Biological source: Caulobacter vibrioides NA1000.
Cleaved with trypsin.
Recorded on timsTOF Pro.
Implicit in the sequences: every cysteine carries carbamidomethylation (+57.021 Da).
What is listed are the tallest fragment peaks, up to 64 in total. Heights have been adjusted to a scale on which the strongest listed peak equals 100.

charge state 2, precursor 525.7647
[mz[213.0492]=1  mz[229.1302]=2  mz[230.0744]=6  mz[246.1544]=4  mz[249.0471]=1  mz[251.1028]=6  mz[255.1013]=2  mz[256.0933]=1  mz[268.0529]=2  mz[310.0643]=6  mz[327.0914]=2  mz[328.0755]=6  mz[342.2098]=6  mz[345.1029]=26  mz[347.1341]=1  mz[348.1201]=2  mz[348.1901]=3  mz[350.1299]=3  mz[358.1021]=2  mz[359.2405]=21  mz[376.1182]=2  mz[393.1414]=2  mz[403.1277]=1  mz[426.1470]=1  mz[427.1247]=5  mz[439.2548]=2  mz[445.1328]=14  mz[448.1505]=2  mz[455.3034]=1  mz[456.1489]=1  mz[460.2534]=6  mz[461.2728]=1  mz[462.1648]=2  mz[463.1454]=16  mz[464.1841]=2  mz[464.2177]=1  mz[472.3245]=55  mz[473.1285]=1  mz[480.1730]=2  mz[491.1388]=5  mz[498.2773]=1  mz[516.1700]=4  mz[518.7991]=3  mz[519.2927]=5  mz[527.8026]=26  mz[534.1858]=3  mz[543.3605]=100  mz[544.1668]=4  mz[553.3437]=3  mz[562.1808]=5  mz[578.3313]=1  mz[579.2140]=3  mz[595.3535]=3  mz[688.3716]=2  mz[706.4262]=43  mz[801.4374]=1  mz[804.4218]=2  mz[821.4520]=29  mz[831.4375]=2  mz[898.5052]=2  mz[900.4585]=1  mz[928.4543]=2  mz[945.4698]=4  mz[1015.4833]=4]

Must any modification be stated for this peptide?
None to report.

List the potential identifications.
DNDYAIIAR
Confidence in the match: 99%
Lower-ranked matches: nothing close

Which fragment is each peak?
{"543.3605": "y5", "472.3245": "y4", "706.4262": "y6", "821.4520": "y7", "345.1029": "b3", "359.2405": "y3", "342.2098": "y3-NH3", "230.0744": "b2", "328.0755": "b3-NH3", "491.1388": "b4-NH3", "562.1808": "b5-NH3", "246.1544": "y2", "348.1901": "internal YAI", "229.1302": "y2-NH3", "327.0914": "b3-H2O", "804.4218": "y7-NH3", "393.1414": "internal NDY", "213.0492": "b2-NH3", "455.3034": "y4-NH3", "461.2728": "internal YAII"}

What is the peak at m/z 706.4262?
mz=706.4262; ion=y6; description=the last 6 residues (YAIIAR), charge 1+